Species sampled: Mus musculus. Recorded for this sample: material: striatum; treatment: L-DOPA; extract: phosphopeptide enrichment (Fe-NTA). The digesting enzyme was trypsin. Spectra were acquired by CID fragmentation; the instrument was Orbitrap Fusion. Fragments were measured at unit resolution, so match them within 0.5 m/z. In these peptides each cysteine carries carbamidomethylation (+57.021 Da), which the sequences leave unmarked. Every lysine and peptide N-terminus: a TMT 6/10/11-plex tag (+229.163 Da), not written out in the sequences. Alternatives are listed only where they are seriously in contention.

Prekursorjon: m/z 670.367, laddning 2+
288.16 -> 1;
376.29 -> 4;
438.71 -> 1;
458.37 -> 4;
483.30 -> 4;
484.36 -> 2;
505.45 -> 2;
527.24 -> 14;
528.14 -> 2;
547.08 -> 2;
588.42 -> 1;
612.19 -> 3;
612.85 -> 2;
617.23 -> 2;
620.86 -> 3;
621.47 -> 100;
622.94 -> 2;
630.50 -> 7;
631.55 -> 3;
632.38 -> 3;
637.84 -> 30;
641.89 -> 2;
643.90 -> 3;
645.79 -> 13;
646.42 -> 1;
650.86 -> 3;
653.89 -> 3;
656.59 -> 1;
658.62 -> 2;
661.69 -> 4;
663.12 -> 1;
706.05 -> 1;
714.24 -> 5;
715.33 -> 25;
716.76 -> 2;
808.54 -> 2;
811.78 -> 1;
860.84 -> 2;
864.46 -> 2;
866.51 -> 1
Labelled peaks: {"p-H3PO4++": 621.47, "y(4)": 715.33, "b(3)-H3PO4": 527.24, "y(1)": 376.29, "b(2)": 458.37, "b(3)-H3PO4 M+1": 528.14, "b(6)-H3PO4": 866.51}
Putative IDs:
1. VES(+79.97)PLEK	likely, 80%
2. EVS(+79.97)PEIK	long shot, 10%
Observed mass: 1338.719 Da